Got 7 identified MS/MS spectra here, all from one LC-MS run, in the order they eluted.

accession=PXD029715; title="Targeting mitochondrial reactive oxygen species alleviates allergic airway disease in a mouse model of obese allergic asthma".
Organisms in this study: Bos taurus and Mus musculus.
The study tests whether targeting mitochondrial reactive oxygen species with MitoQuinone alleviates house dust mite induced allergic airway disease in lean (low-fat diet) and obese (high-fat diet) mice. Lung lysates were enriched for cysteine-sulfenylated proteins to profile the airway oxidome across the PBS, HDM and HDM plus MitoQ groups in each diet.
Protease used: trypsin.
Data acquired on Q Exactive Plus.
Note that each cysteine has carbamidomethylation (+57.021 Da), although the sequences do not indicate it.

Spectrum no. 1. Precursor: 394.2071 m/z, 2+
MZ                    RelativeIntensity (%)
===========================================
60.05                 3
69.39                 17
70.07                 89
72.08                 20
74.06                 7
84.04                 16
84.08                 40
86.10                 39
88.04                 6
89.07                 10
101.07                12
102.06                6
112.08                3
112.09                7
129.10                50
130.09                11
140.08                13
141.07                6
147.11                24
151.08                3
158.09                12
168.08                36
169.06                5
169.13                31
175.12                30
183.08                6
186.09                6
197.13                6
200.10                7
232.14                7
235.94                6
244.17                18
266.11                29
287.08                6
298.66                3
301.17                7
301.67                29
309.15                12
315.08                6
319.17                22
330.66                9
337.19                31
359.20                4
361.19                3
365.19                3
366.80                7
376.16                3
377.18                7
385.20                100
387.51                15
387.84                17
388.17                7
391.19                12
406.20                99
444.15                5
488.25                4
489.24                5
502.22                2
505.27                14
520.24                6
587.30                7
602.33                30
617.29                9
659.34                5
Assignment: QGPVSSGR, probability 0.99
Assigned peaks: 60.05 is imm. S, 70.07 is imm. P, 72.08 is imm. V, 84.04 is imm. Q-NH3, 101.07 is a_1, 112.09 is imm. R-NH3, 158.09 is a_2, 168.08 is b_2-H2O, 169.06 is b_2-NH3, 169.13 is int(PV-CO), 175.12 is y_1, 186.09 is b_2, 197.13 is int(PV), 232.14 is y_2, 266.11 is b_3-NH3, 301.67 is y_6^2+, 319.17 is y_3, 385.20 is parent-H2O^2+, 406.20 is y_4, 488.25 is y_5-NH3, 505.27 is y_5, 602.33 is y_6, 659.34 is y_7

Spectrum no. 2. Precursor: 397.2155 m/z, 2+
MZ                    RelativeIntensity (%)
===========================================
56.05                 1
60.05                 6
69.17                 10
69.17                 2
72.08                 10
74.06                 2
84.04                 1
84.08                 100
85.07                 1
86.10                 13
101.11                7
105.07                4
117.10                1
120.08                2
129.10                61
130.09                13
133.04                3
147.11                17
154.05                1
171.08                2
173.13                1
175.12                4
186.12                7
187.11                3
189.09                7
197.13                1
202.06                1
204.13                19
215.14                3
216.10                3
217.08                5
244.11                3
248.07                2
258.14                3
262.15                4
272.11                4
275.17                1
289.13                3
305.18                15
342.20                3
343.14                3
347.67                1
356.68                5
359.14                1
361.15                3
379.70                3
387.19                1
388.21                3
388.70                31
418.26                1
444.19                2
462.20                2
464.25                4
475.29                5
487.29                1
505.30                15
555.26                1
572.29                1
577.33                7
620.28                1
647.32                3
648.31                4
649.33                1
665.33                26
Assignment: KCSLTGK, probability 0.99
Assigned peaks: 60.05 is imm. S, 74.06 is imm. T, 84.08 is imm. K-NH3, 86.10 is imm. L/I, 101.11 is a_1, 129.10 is y_1-H2O, 130.09 is y_1-NH3, 133.04 is imm. C(cam), 147.11 is y_1, 186.12 is y_2-H2O, 187.11 is y_2-NH3, 204.13 is y_2, 272.11 is b_2-NH3, 289.13 is b_2, 305.18 is y_3, 343.14 is int(CSL-H2O), 359.14 is b_3-NH3, 361.15 is int(CSL), 388.21 is parent-H2O^2+, 388.70 is parent-NH3^2+, 418.26 is y_4, 462.20 is int(CSLT), 505.30 is y_5, 572.29 is b_5-H2O, 647.32 is b_6, 665.33 is y_6

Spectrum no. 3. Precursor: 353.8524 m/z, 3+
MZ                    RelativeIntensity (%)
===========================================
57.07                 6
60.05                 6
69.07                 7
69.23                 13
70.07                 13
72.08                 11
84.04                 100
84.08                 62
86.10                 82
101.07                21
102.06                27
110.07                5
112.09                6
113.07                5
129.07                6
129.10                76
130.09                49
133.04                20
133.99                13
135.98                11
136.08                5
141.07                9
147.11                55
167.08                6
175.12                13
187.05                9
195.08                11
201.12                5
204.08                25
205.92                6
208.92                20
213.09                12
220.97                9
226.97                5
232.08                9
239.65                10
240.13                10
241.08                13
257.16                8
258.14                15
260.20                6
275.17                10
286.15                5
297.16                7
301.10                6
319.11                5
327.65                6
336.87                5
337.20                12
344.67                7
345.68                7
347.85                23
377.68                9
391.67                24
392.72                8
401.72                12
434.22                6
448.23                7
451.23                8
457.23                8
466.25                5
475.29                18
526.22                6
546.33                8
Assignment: QEEREQIK, probability 0.99
Assigned peaks: 84.04 is imm. E-H2O, 84.08 is imm. K-NH3, 86.10 is imm. L/I, 101.07 is a_1, 102.06 is imm. E, 112.09 is imm. R-NH3, 129.10 is y_1-H2O, 130.09 is y_1-NH3, 147.11 is y_1, 241.08 is b_2-NH3, 260.20 is y_2, 327.65 is b_5-H2O^2+, 337.20 is y_5^2+, 347.85 is parent-H2O^3+, 391.67 is b_6-H2O^2+, 392.72 is y_6-H2O^2+, 401.72 is y_6^2+, 466.25 is y_7^2+, 526.22 is b_4-NH3

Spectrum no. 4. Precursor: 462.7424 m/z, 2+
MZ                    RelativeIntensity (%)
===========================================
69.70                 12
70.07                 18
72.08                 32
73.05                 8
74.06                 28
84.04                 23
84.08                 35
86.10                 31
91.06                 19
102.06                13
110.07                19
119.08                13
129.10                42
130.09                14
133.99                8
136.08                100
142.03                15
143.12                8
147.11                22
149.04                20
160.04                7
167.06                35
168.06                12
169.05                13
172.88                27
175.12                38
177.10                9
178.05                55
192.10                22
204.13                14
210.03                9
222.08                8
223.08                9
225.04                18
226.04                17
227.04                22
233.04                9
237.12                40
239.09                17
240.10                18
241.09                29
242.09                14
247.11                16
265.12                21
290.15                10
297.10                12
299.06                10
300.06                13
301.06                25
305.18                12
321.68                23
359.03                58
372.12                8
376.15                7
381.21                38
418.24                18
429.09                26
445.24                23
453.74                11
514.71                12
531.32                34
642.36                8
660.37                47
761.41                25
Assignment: YTELKDR, probability 0.99
Assigned peaks: 74.06 is imm. T, 84.04 is imm. E-H2O, 84.08 is imm. K-NH3, 86.10 is imm. L/I, 102.06 is imm. E, 136.08 is imm. Y, 175.12 is y_1, 237.12 is a_2, 247.11 is b_2-H2O, 265.12 is b_2, 290.15 is y_2, 321.68 is y_5-H2O^2+, 376.15 is b_3-H2O, 381.21 is y_6^2+, 418.24 is y_3, 453.74 is parent-H2O^2+, 531.32 is y_4, 642.36 is y_5-H2O, 660.37 is y_5, 761.41 is y_6

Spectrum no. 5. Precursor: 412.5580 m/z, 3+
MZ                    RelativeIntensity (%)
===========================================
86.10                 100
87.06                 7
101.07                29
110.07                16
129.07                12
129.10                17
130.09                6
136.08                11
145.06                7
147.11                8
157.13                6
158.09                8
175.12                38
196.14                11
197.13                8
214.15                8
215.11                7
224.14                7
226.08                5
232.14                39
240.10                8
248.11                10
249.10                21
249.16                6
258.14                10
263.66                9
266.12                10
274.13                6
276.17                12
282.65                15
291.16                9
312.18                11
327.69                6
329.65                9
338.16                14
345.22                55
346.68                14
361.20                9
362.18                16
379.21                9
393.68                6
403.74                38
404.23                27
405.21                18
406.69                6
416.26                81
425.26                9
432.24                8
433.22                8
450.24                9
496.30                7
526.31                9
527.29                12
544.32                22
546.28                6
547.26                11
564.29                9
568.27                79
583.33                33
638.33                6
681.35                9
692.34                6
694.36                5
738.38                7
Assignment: QHLANQQALGR, probability 0.99
Assigned peaks: 86.10 is imm. L/I, 87.06 is imm. N, 101.07 is a_1, 110.07 is imm. H, 158.09 is y_1-NH3, 175.12 is y_1, 215.11 is y_2-NH3, 232.14 is y_2, 248.11 is b_2-H2O, 249.10 is b_2-NH3, 266.12 is b_2, 274.13 is b_5-NH3^2+, 282.65 is b_5^2+, 338.16 is b_6-NH3^2+, 345.22 is y_3, 346.68 is b_6^2+, 361.20 is b_3-H2O, 362.18 is b_3-NH3, 379.21 is b_3, 416.26 is y_4, 432.24 is b_4-H2O, 433.22 is b_4-NH3, 450.24 is b_4, 527.29 is y_5-NH3, 544.32 is y_5, 546.28 is b_5-H2O, 547.26 is b_5-NH3, 564.29 is b_5, 692.34 is b_6
Likely interfering peptide: SGIYETR/2 at m/z 413.21, with 145.06 is b_2, 258.14 is b_3, 276.17 is y_2, 405.21 is y_3, 568.27 is y_4, 681.35 is y_5, 738.38 is y_6

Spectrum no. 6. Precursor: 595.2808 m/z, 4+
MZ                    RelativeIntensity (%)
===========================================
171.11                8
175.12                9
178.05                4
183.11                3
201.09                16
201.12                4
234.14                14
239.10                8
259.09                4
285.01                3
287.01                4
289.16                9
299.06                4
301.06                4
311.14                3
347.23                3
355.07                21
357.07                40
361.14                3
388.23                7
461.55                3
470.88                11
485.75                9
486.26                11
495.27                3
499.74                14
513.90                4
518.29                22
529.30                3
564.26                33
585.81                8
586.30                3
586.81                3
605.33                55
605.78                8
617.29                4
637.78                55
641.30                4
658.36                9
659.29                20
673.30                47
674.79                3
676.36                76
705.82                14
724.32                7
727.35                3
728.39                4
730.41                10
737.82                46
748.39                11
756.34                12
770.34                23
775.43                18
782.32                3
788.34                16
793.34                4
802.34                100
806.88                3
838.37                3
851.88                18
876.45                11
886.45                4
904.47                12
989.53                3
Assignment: RQAQQDRDEM[Oxidation]AEEVASGNLSK, probability 0.99
Assigned peaks: 171.11 is int(VA), 183.11 is int(LS-H2O), 201.09 is int(AE), 201.12 is int(LS), 234.14 is y_2, 259.09 is int(EE), 347.23 is y_3, 499.74 is b_8^2+, 518.29 is y_5, 564.26 is b_9^2+, 605.33 is y_6, 617.29 is y_12-H2O^2+, 637.78 is b_10^2+, 658.36 is y_7-H2O, 673.30 is b_11^2+, 676.36 is y_7, 727.35 is b_6, 737.82 is b_12^2+, 775.43 is y_8, 793.34 is b_13-H2O^2+, 802.34 is b_13^2+, 851.88 is b_14^2+, 904.47 is y_9

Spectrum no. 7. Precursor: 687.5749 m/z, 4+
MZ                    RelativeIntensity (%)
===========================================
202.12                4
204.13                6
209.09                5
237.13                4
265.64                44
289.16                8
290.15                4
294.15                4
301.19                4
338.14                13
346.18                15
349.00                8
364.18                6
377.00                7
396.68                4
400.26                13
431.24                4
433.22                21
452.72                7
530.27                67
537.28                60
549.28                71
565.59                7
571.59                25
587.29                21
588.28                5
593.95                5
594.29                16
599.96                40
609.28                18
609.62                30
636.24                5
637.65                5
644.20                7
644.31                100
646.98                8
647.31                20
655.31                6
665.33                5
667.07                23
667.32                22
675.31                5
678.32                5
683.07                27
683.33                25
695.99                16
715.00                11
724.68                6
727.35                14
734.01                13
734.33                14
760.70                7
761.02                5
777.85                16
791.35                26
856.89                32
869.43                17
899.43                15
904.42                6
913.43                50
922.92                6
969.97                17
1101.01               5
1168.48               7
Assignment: EPELSHSGSERPEHTGLLM[Oxidation]GGPSGGGR, probability 0.90
Assigned peaks: 209.09 is b_2-H2O, 265.64 is y_6^2+, 289.16 is y_3, 294.15 is y_7^2+, 338.14 is b_3-H2O, 346.18 is y_4, 433.22 is y_5, 452.72 is y_10^2+, 530.27 is y_6, 587.29 is y_7, 637.65 is y_19^3+, 644.31 is y_8, 655.31 is y_26^4+, 675.31 is b_6-H2O, 683.07 is parent-H2O^4+, 683.33 is parent-H2O^4+ iso1, 727.35 is y_9-CH4SO, 777.85 is b_14-H2O^2+, 791.35 is y_9, 856.89 is b_16-H2O^2+, 904.42 is y_10, 913.43 is b_17-H2O^2+, 969.97 is b_18-H2O^2+